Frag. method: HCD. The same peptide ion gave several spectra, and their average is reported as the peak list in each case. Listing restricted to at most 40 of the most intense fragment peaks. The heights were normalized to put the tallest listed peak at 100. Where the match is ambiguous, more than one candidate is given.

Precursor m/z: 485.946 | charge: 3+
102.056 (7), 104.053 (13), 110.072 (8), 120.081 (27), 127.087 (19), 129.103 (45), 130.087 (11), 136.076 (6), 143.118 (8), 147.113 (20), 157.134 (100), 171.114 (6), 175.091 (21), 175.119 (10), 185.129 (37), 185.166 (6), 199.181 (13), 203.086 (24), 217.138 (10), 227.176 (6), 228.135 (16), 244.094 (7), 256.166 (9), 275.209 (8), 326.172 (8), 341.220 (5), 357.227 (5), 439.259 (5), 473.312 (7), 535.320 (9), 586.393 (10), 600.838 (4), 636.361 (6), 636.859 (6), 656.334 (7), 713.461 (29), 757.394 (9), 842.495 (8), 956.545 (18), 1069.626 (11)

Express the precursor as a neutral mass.
From (m/z − 1.00728) × 3 we get 1454.816 Da.

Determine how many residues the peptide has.
Residue count: 13.

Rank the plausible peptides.
  AIAMLNEPEVIKK, 99%

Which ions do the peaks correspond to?
147.113: y1
275.209: y2
713.461: y6
357.227: y6++
842.495: y7
956.545: y8
1069.626: y9
535.320: y9++
600.838: y10++
636.361: y11++
185.129: b2
256.166: b3
129.103: y1-H2O
130.087: y1-NH3
157.134: a2
175.091: AM-CO internal
203.086: AM internal
228.135: LN internal
244.094: NE internal
326.172: PEV internal
439.259: PEVI internal
102.056: imm(E)
104.053: imm(M)
636.859: y11++ isotope

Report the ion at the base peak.
The ion a2 gives the peak at m/z 157.134; it corresponds to the first 2 residues (AI), charge 1+, minus CO.

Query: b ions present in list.
b2 and b3.